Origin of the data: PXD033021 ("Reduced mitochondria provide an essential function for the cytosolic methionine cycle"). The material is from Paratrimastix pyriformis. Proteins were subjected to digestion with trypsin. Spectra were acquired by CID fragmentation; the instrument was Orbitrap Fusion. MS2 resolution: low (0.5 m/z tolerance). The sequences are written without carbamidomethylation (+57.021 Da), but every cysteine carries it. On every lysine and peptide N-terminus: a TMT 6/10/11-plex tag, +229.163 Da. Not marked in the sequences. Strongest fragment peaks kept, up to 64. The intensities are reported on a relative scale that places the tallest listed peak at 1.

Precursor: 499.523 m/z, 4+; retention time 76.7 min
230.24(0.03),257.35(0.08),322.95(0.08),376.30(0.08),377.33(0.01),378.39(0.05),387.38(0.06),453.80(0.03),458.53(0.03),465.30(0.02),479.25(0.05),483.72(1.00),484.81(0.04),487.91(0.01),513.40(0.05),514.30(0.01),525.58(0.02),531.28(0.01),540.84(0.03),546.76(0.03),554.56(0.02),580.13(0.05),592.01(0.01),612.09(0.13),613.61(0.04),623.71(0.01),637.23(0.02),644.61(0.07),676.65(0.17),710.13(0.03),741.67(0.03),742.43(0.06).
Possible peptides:
- M(ox)MELKDEMHK (likely)
- MM(ox)ELKDEMHK (long shot)
Positional isomers that this scan does not fully resolve.
Protein: Uncharacterized protein (PAPYR_6968, A0ABQ8UDY3)
Protein positions: 94-103
Identified fragments (first sequence):
676.65 → b7(2+)
612.09 → b6(2+)
322.95 → y3(2+)
376.30 → y1
257.35 → y2(2+)
644.61 → y3
387.38 → y4(2+)
513.40 → y2
554.56 → b5(2+)
514.30 → y2 M+1